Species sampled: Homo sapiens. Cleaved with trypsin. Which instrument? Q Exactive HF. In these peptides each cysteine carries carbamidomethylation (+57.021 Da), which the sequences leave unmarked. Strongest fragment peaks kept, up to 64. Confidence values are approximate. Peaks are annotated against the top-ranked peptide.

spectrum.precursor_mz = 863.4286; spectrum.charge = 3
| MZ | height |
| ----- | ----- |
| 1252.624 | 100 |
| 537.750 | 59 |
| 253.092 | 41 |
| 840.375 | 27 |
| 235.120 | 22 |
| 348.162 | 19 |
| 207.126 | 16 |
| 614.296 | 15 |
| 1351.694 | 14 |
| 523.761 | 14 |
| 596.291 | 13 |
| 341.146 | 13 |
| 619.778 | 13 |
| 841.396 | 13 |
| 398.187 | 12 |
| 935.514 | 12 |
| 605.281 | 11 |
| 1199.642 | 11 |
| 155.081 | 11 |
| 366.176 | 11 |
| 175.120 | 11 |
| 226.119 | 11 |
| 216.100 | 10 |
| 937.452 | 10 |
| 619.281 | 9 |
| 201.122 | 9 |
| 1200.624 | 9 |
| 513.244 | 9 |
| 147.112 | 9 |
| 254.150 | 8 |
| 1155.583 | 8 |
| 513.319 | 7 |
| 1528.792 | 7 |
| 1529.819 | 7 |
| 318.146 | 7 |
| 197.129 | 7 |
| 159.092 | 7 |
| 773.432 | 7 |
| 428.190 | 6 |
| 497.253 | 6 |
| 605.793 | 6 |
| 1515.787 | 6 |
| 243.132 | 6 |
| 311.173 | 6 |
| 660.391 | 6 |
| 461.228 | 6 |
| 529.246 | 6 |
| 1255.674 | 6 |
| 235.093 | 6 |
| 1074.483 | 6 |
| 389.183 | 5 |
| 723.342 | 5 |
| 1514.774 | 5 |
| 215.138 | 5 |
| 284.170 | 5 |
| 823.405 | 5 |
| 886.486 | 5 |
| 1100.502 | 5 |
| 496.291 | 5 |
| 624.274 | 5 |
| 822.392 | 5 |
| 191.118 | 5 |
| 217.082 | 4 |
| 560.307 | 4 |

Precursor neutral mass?
The calculation (m/z − 1.00728) × 3 returns 2587.264 Da.

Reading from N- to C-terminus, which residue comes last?
Arginine, symbol R.

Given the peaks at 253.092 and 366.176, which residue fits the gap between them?
The peaks are 113.084 apart, matching leucine or isoleucine (L/I) with residue mass 113.084.

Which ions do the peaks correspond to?
175.120 = y1+ +R; 513.319 = y4+ +PQL; 660.391 = y5+ +F; 935.514 = y8+ +AGF; 1155.583 = y10+ +GY; 1252.624 = y11+ +P; 1351.694 = y12+ +V; 1514.774 = y13+ +Y; 253.092 = b2+ +HD; 366.176 = b3+ +L; 513.244 = b4+ +F; 614.296 = b5+ +T; 840.375 = b7+ +PE; 937.452 = b8+ +P; 1074.483 = b9+ +H; 537.750 = b9++; 619.281 = b10++ +Y; 496.291 = y4-NH3+; 348.162 = b3-H2O+; 596.291 = b5-H2O+; 822.392 = b7-H2O+; 155.081 = internal-PG; 197.129 = internal-VP; 226.119 = internal-PQ; 235.120 = internal-PH; 254.150 = internal-VPG; 318.146 = internal-PGY; 389.183 = internal-PGYA; 624.274 = internal-PEPHY; 723.342 = internal-PEPHYV; 619.778 = b10++ iso1; 1515.787 = y13+ iso1

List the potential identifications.
HDLFTPEPHYVPGYAGFFPQLR
Conf.: 0.99